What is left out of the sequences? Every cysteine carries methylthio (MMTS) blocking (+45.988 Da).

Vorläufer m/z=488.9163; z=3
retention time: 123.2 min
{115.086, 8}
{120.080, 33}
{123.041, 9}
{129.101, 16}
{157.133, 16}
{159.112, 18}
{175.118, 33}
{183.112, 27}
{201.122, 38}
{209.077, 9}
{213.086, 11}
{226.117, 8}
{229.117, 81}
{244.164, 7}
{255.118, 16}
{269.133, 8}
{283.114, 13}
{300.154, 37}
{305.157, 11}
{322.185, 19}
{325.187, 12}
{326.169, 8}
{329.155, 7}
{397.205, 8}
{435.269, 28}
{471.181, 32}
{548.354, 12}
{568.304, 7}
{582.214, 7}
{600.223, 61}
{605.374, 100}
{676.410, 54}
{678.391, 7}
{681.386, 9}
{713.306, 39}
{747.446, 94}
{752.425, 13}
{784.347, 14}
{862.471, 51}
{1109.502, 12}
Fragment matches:
175.118: y1+ +R
322.185: y2+ +F
471.181: y3+ +C
600.223: y4+ +E
713.306: y5+ +I
784.347: y6+ +A
1109.502: y9+ +PDI
568.304: b5+
681.386: b6+ +I
752.425: b7+ +A
305.157: y2-NH3+
582.214: y4-H2O+
435.269: b4-H2O+
326.169: int(PDI)
397.205: int(PDIA)
120.080: Imm-F
Top candidate: LNKPDIAIECFR - 0.99
Chemical formula: C64H105N17O18S2
Bonds covered: 8 of 11
Residues whose order the peaks leave open: L1-K3, P4-D5
Likely interfering peptide: LDAAGILFR (2+), giving b2+ 229.117, b3+ 300.154, y4+ 548.354, y5+ 605.374, y6+ 676.410, y7+ 747.446, y8+ 862.471

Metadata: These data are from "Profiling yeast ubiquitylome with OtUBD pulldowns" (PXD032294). The analysed material came from Saccharomyces cerevisiae. Conditions of this sample: material: whole cell lysate, affinity pulldown eluate; medium: YPD; time: mid-exponential phase. Digest: trypsin. Source instrument: Q Exactive.